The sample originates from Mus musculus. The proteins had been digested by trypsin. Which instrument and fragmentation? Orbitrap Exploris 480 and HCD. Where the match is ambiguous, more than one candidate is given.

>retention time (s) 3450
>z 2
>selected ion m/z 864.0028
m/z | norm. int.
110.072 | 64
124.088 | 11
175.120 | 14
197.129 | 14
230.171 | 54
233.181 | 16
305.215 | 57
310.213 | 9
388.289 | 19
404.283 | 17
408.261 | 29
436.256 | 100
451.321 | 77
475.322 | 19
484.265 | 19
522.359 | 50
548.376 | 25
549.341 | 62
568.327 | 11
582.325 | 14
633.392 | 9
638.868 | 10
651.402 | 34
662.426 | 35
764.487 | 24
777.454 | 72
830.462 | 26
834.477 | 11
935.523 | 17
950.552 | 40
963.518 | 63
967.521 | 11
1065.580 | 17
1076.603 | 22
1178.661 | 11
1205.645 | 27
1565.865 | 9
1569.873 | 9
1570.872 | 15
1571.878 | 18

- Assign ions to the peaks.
  - b1, 436.256
- y1, 451.321
- b4, 777.454
- b6, 963.518
- b2, 549.341
- whole tag, 305.215
- y2, 522.359
- y6, 950.552
- b3, 662.426
- y3, 651.402
- a1, 408.261
- b8, 1205.645
- y4, 764.487
- b7, 1076.603
- a6, 935.523
- y7, 1065.580
- b5, 834.477
- y8, 1178.661
- y3-H2O, 633.392

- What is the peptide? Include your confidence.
  1. [TMTpro]-MLLDGEIEAK[TMTpro] (confidence 99%)